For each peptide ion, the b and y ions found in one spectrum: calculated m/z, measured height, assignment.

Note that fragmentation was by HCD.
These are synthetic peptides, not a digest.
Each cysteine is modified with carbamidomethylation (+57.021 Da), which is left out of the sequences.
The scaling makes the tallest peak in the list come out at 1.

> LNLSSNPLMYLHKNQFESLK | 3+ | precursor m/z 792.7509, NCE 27
147.113 = 0.04 y1
228.134 = 0.83 b2
341.218 = 0.14 b3
347.229 = 0.06 y3
428.250 = 0.04 b4
476.271 = 0.03 y4
565.801 = 0.03 y9++
692.358 = 0.03 b12++
703.875 = 0.04 y11++
751.398 = 0.03 y6
769.395 = 0.04 y12++
825.937 = 0.06 y13++
865.441 = 0.06 y7
874.464 = 0.46 y14++
931.485 = 0.14 y15++
975.001 = 0.46 y16++
993.536 = 0.06 y8
1018.517 = 1.00 y17++
1075.059 = 0.70 y18++
1130.595 = 0.09 y9
1132.081 = 0.14 y19++
1243.679 = 0.04 y10
1406.743 = 0.04 y11
1537.783 = 0.03 y12

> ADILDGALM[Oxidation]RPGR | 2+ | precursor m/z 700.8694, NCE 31
175.119 = 0.07 y1
187.071 = 0.01 b2
300.155 = 0.16 b3
329.193 = 0.14 y3
413.239 = 0.02 b4
437.240 = 1.00 y8++
485.294 = 0.01 y4
494.753 = 0.01 y9++
528.266 = 0.01 b5
551.295 = 0.05 y10++
607.837 = 0.65 y11++
656.325 = 0.04 b7
769.409 = 0.01 b8
873.472 = 0.03 y8
988.499 = 0.04 y9
1072.546 = 0.04 b10

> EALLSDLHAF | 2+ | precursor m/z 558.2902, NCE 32
166.086 = 0.51 y1
201.087 = 0.70 b2
314.171 = 0.33 b3
374.182 = 0.55 y3
487.266 = 0.23 y4
602.293 = 0.17 y5
689.325 = 1.00 y6
802.409 = 0.57 y7
915.493 = 0.19 y8

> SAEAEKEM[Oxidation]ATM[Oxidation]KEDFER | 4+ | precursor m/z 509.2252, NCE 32
159.076 = 1.00 b2
175.119 = 0.28 y1
226.119 = 0.05 y3++
288.119 = 0.12 b3
304.162 = 0.03 y2
412.201 = 0.11 y6++
451.230 = 0.24 y3
485.719 = 0.14 y7++
490.215 = 0.09 b13+++
516.234 = 0.18 y12+++
536.242 = 0.08 y8++
559.248 = 0.20 y13+++
566.257 = 0.34 y4
571.761 = 0.09 y9++
582.927 = 0.58 y14+++
620.594 = 0.38 b16+++
625.941 = 0.54 y15+++
645.279 = 0.09 y10++
649.621 = 0.13 y16+++
695.299 = 0.47 y5
709.800 = 0.13 y11++
773.847 = 0.17 y12++
823.394 = 0.24 y6
838.369 = 0.09 y13++
873.887 = 0.04 y14++
970.430 = 0.05 y7

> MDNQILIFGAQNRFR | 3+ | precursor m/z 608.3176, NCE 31
175.119 = 0.05 y1
247.075 = 0.14 b2
322.187 = 0.01 y2
361.118 = 0.07 b3
424.728 = 0.06 y7++
489.176 = 0.10 b4
498.262 = 0.21 y8++
554.804 = 0.32 y9++
602.260 = 0.03 b5
611.346 = 1.00 y10++
667.888 = 0.58 y11++
731.917 = 0.19 y12++
788.939 = 0.33 y13++
846.452 = 0.36 y14++

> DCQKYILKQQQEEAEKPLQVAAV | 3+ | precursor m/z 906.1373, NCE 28
118.086 = 0.25 y1
189.123 = 0.74 y2
260.160 = 0.11 y3
276.065 = 0.62 b2
359.229 = 0.15 y4
404.123 = 0.40 b3
487.287 = 0.11 y5
532.218 = 0.21 b4
589.305 = 0.13 b9++
653.335 = 0.26 b10++
695.282 = 0.51 b5
697.424 = 0.21 y7
717.364 = 0.21 b11++
781.885 = 0.25 b12++
808.366 = 0.75 b6
825.519 = 0.21 y8
834.434 = 0.83 y15++
846.406 = 0.38 b13++
881.925 = 0.23 b14++
898.481 = 0.17 y16++
921.450 = 0.68 b7
946.446 = 1.00 b15++
954.562 = 0.13 y9
1010.494 = 0.43 b16++
1025.599 = 0.21 y10
1049.545 = 0.21 b8
1093.097 = 0.26 y19++
1115.562 = 0.32 b18++
1157.144 = 0.19 y20++
1177.603 = 0.15 b9
1179.592 = 0.26 b19++
1229.126 = 0.21 b20++

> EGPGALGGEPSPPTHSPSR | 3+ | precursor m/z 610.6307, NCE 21
187.071 = 0.02 b2
412.183 = 0.08 b5
439.728 = 0.12 y8++
525.267 = 0.12 b6
531.770 = 0.24 y10++
582.288 = 0.04 b7
583.295 = 0.02 y5
596.291 = 0.02 y11++
624.802 = 0.17 y12++
653.313 = 1.00 y13++
709.855 = 0.64 y14++
745.373 = 0.09 y15++
768.352 = 0.02 b9
773.884 = 0.05 y16++
781.395 = 0.02 y7
822.410 = 0.03 y17++
878.448 = 0.02 y8

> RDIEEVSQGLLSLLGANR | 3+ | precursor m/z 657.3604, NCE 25
175.119 = 0.02 y1
272.135 = 0.01 b2
289.162 = 0.06 y2
322.198 = 0.01 y6++
360.199 = 0.13 y3
365.714 = 0.01 y7++
371.690 = 0.03 b6++
385.219 = 0.01 b3
415.206 = 0.03 b7++
417.220 = 1.00 y4
422.256 = 0.05 y8++
479.235 = 0.02 b8++
507.746 = 0.38 b9++
514.262 = 0.03 b4
530.305 = 0.63 y5
564.288 = 0.30 b10++
571.338 = 0.01 y11++
620.830 = 0.20 b11++
643.305 = 0.10 b5
643.389 = 0.22 y6
664.346 = 0.20 b12++
720.888 = 0.04 b13++
730.421 = 0.57 y7
742.373 = 0.20 b6
777.430 = 0.04 b14++
805.941 = 0.01 b15++
829.405 = 0.05 b7
843.505 = 0.27 y8
956.589 = 0.02 y9
957.464 = 0.06 b8
1013.610 = 0.07 y10
1014.485 = 0.27 b9
1127.569 = 0.20 b10
1240.653 = 0.03 b11
1327.685 = 0.02 b12
1440.769 = 0.02 b13

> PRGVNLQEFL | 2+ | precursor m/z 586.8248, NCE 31
132.102 = 0.14 y1
254.161 = 0.06 b2
262.651 = 0.02 b5++
279.170 = 0.38 y2
319.193 = 0.09 b6++
383.222 = 0.22 b7++
410.251 = 0.05 b4
447.743 = 0.31 b8++
521.277 = 0.04 b9++
524.294 = 0.22 b5
637.378 = 0.35 b6
765.437 = 0.48 b7
894.479 = 1.00 b8
1041.548 = 0.12 b9

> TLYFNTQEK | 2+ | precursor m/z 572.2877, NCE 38
147.113 = 1.00 y1
215.139 = 0.70 b2
276.155 = 0.24 y2
404.214 = 0.20 y3
505.262 = 0.48 y4
619.305 = 0.50 y5
766.373 = 0.58 y6
929.436 = 0.48 y7